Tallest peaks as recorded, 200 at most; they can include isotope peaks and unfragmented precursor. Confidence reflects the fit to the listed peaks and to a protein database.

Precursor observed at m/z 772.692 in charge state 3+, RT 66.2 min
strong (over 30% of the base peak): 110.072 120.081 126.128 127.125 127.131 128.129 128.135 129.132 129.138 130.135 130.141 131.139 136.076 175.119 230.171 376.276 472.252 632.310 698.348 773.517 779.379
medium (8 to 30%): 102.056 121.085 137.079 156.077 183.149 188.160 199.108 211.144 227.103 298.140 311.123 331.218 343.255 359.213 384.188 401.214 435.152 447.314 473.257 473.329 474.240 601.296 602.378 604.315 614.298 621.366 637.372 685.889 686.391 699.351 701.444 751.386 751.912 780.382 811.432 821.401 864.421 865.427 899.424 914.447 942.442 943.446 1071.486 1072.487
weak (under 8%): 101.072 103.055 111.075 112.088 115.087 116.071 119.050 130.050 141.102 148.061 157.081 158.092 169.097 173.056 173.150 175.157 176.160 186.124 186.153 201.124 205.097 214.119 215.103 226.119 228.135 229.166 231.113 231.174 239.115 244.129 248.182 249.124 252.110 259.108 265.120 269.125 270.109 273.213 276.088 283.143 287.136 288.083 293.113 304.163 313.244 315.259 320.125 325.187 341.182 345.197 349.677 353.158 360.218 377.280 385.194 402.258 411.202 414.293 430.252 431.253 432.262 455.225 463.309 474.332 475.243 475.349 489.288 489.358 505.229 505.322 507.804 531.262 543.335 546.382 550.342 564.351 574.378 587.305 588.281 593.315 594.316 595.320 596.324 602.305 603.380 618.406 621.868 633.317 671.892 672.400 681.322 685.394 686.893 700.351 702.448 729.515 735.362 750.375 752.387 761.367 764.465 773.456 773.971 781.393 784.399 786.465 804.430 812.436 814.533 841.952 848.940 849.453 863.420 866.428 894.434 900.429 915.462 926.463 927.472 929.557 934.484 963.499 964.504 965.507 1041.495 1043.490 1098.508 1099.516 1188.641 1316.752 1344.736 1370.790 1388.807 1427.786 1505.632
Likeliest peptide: [TMT6plex]-EDGTFYEFGDDIPEAPER
Confidence: very high, 99%
Modifications: a TMT 6/10/11-plex tag on the N-terminus; Molecular formula: C100[13C]4H147N22[15N]O37; Theoretical neutral mass: 2315.0433 Da; Intensity explained: 68%; Bonds covered: 17 of 17; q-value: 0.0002; Source protein: Asparagine--tRNA ligase, cytoplasmic (Nars1, Q8BP47); Species: Mus musculus; Order taken from the database: none
Peak assignments:
102.056,imm. E
112.088,imm. R-NH3
120.081,imm. F
121.085,imm. F 13C
126.128,tag reporter
127.125,tag reporter
127.131,tag reporter
128.129,tag reporter
128.135,tag reporter
129.132,tag reporter
129.138,tag reporter
130.135,tag reporter
130.141,tag reporter
131.139,tag reporter
136.076,imm. Y
137.079,imm. Y 13C
141.102,internal AP-CO
158.092,y1-NH3
169.097,internal AP
173.056,internal DG
175.119,y1
183.149,internal IP-CO
199.108,internal PE-CO
205.097,internal FG
211.144,internal IP
227.103,internal PE
230.171,tag ion
231.113,internal TF-H2O
231.174,tag ion 13C
249.124,internal TF
265.120,internal YE-CO
287.136,y2-NH3
288.083,internal GDD
293.113,internal YE
298.140,internal PEA
304.163,y2
320.125,internal FGD
331.218,a1
349.677,y6++
359.213,b1
360.218,b1 13C
384.188,y3-NH3
385.194,y3-NH3 13C
401.214,y3
435.152,internal FGDD
455.225,y4-NH3
472.252,y4
473.257,y4 13C
474.240,b2
475.243,b2 13C
531.262,b3
601.296,y5
602.305,y5 13C
604.315,a4
614.298,b4-H2O
632.310,b4
633.317,b4 13C
681.322,y6-NH3
698.348,y6
699.351,y6 13C
700.351,y6 13C2
751.386,a5
752.387,a5 13C
761.367,b5-H2O
779.379,b5
780.382,b5 13C
811.432,y7
812.436,y7 13C
914.447,a6
926.463,y8
927.472,y8 13C
942.442,b6
943.446,b6 13C
1041.495,y9
1043.490,a7
1071.486,b7
1072.487,b7 13C
1098.508,y10
1099.516,y10 13C
1505.632,b11

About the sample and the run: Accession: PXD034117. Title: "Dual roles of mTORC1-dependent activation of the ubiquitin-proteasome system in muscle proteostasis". The biological material was derived from Mus musculus. Recorded for this sample: material: skeletal muscle. Peptides were produced with trypsin as the protease. Spectra from Q Exactive HF.